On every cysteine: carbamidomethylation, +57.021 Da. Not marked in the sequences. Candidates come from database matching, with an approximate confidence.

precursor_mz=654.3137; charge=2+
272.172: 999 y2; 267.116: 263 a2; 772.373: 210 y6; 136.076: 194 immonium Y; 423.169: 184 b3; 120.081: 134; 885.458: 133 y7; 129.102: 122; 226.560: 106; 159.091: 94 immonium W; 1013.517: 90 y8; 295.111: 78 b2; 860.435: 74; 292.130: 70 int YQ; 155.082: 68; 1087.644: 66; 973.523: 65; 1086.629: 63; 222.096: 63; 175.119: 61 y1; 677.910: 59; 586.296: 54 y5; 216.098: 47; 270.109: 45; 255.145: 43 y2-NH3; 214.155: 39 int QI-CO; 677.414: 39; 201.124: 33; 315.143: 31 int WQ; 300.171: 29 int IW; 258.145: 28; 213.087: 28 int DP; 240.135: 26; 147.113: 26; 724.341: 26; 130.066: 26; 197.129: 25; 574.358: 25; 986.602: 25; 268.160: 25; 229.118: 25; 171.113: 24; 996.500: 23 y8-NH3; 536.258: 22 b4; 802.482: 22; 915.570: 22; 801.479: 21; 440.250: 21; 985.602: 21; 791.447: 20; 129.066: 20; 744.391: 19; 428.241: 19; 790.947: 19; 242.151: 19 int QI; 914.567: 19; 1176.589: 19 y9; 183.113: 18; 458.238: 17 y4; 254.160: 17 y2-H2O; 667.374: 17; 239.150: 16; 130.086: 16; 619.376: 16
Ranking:
* MYQIWQADPR: 0.99
Bonds covered: 8 of 9; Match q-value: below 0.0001; Protein's organism: Fervidobacterium pennivorans; Neutral mass: 1306.613 Da; Cleavage: one end was not made by the enzyme; Stretches of unproven order: A7-D8

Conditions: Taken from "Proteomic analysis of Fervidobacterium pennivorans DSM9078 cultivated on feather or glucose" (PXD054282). The origin of the sample is Fervidobacterium pennivorans DSM 9078. Sample conditions: strain: DSM 9078; genome: CP003260. Proteins were cut into peptides with trypsin. Tandem mass spectra were obtained on Orbitrap Exploris 480.